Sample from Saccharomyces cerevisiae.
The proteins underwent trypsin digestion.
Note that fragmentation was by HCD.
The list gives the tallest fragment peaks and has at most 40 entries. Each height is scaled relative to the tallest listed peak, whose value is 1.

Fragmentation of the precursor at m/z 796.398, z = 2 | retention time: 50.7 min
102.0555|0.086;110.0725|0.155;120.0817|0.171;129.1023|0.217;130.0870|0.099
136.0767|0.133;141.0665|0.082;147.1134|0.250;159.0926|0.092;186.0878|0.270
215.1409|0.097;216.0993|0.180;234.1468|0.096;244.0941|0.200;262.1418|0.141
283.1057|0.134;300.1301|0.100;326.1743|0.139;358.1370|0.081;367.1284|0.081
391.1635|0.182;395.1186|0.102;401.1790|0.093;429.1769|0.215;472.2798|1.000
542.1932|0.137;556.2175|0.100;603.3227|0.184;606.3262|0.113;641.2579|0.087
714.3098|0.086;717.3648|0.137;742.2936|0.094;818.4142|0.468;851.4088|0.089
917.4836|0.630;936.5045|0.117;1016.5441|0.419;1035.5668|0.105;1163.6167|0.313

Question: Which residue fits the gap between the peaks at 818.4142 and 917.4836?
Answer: Measured gap 99.0694 versus residue mass 99.0684: a match to valine (V).

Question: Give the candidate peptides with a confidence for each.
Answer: ANNEFVVTNMPLDK
Est. probability: 99%

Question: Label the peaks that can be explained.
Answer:
102.06  imm E
120.08  imm F
129.10  y1-18
130.09  y1-17
147.11  y1
186.09  b2
216.10  int TN
244.09  int NE
262.14  y2
283.11  b3-17
300.13  b3
326.17  int PLD
358.14  int NNE
391.16  int NEF
401.18  a4
429.18  b4
472.28  y4
603.32  y5
717.36  y6
818.41  y7
917.48  y8
1016.54  y9
1163.62  y10

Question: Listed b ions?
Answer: b2, b3 and b4.

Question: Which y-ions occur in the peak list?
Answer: y1, y2, y4, y5, y6, y7, y8, y9 and y10.

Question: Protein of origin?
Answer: Uncharacterized protein YBL059W (YBL059W, P34224), residues 161 to 174.